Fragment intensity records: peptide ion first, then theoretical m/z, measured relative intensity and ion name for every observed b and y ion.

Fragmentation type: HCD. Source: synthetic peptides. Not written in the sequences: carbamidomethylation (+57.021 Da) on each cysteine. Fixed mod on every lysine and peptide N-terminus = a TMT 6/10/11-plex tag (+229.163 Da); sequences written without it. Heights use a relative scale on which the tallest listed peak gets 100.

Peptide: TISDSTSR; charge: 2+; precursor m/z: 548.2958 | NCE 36
175.119 46 y1
331.218 17 b1
444.302 6 b2
450.231 100 y4
531.334 6 b3
646.361 85 b4
652.290 15 y6
733.393 22 b5
765.374 20 y7
834.441 15 b6
921.473 18 b7

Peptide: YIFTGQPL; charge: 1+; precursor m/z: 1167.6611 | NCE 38
132.102 2 y1
229.155 11 y2
393.234 100 b1
506.318 64 b2
653.386 36 b3
754.434 16 b4
811.455 15 b5
939.514 9 b6

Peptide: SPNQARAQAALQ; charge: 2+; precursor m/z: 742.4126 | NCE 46
147.076 74 y1
260.160 20 y2
317.202 100 b1
442.251 18 b6++
528.298 63 b3
541.799 29 b8++
577.317 19 b9++
612.836 15 b10++
656.357 94 b4
669.378 6 b11++
727.394 49 b5
828.469 12 y8
954.532 13 b7
956.527 7 y9
1070.570 11 y10
1153.628 12 b9
1167.623 48 y11